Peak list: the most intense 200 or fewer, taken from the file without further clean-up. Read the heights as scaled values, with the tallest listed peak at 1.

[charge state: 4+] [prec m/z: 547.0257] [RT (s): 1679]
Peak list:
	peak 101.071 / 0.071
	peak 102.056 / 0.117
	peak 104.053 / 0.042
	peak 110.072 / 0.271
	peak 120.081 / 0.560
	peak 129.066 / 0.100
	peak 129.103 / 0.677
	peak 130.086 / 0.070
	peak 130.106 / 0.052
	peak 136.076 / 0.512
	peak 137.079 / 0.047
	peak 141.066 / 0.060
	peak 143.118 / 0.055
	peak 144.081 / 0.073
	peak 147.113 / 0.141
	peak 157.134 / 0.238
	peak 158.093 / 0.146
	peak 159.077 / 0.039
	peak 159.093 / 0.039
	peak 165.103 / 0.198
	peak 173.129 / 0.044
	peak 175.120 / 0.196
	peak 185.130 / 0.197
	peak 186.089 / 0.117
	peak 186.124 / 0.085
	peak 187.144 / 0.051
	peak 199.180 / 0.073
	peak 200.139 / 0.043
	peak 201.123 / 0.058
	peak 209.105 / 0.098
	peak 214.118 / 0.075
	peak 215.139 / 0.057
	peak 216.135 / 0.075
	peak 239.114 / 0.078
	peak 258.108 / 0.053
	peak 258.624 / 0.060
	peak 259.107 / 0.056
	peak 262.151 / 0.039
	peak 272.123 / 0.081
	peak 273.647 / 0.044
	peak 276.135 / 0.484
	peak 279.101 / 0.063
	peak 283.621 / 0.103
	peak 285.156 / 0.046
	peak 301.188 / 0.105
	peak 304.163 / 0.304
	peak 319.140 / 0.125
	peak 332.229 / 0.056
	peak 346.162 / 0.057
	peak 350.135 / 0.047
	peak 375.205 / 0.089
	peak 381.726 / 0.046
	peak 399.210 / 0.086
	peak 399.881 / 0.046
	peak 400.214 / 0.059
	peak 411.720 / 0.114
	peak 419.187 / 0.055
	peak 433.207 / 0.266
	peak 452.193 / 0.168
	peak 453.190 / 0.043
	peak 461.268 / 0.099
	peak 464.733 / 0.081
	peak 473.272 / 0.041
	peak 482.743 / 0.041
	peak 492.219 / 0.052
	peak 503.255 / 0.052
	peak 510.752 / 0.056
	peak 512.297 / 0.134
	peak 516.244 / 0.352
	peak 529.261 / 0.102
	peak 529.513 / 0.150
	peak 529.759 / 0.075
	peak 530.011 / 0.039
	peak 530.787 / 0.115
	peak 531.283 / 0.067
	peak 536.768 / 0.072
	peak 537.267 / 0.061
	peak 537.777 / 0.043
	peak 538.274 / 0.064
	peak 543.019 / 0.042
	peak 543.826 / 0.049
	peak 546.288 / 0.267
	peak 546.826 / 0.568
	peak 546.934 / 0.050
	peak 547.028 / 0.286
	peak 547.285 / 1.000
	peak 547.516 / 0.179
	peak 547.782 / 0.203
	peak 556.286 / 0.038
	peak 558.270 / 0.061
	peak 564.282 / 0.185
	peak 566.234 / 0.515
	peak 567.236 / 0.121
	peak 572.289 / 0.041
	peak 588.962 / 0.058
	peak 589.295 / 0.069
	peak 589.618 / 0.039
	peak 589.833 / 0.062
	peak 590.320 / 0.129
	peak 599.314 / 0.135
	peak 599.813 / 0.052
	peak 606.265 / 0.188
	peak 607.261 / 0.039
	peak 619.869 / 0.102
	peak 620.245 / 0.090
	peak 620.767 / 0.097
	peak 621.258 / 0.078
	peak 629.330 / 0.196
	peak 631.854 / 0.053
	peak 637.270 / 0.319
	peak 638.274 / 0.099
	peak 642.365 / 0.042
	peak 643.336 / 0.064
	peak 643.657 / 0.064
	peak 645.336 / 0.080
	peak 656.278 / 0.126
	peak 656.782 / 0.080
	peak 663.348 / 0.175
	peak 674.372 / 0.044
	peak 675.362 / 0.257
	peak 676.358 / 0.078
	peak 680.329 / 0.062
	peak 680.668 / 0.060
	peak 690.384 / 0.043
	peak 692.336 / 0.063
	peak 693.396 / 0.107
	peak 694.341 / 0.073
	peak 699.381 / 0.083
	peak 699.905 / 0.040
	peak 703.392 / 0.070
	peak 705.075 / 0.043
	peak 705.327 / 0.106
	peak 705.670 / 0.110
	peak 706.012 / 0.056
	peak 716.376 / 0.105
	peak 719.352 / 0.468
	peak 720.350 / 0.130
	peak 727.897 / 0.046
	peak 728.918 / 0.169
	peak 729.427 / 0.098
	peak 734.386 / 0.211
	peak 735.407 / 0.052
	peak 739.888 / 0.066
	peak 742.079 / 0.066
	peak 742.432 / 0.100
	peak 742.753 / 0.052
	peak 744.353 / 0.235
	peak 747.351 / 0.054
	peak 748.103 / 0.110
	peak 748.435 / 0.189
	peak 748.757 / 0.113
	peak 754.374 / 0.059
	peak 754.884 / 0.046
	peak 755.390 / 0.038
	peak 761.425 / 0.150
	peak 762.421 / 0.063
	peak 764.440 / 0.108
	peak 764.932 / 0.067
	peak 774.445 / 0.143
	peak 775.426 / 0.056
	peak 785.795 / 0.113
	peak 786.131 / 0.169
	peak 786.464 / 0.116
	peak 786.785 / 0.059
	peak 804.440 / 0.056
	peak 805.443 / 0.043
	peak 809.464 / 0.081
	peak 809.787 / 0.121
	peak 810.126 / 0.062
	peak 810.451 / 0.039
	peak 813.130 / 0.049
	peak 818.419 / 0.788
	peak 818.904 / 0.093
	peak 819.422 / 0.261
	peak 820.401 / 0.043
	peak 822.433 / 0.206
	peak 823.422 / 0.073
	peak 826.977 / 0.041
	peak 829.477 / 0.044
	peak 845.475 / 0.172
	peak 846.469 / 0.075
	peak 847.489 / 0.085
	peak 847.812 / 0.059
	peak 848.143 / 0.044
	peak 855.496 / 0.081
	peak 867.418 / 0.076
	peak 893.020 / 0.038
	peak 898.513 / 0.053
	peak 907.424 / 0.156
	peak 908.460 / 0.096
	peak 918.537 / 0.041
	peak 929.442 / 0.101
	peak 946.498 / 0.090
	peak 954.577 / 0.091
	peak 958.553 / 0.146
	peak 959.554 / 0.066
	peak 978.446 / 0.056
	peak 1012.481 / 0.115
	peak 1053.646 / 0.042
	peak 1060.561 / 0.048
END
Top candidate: AGEYKEFYHDAISKIEER
Confidence: near certain, 99%
Elemental formula: C98H145N25O32
Calculated mass: 2184.0487 Da
Error: +11.4 ppm
Share of listed intensity explained: 18%
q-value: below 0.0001
From protein: Uncharacterized protein (MMP0182, Q6M0T6)
Observed mass: 2184.074 Da
Order not shown by the fragments: A1-G2, F7-Y8, A11-I12, S13-K14
Annotated peaks:
- 101.071: a2
- 102.056: immonium E
- 110.072: immonium H
- 120.081: immonium F
- 129.066: b2
- 136.076: immonium Y
- 137.079: immonium Y M+1
- 158.093: y1-NH3
- 175.120: y1
- 258.108: b3
- 273.647: y4^2
- 304.163: y2
- 350.135: int GEY
- 399.881: y10^3
- 400.214: y10^3 M+1
- 433.207: y3
- 473.272: y8^2
- 482.743: y15^4
- 503.255: y12^3
- 529.261: y4-NH3
- 530.787: y9^2
- 588.962: y14^3
- 589.295: y14^3 M+1
- 590.320: y10-H2O^2
- 599.314: y10^2
- 599.813: y10^2 M+1
- 620.767: b10^2
- 747.351: b13-H2O^2
- 754.374: y12^2
- 761.425: y6
- 818.904: y13^2
- 820.401: b14^2
- 1060.561: y9

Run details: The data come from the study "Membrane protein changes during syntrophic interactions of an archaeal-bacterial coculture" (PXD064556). The study covers Nitratidesulfovibrio vulgaris str. Hildenborough and Methanococcus maripaludis S2. The sample: material: whole cells; medium: CCMA medium, anaerobic, 37 °C; time: stationary phase. The digest was prepared with trypsin. How were the spectra acquired? On Orbitrap Exploris 480, using HCD.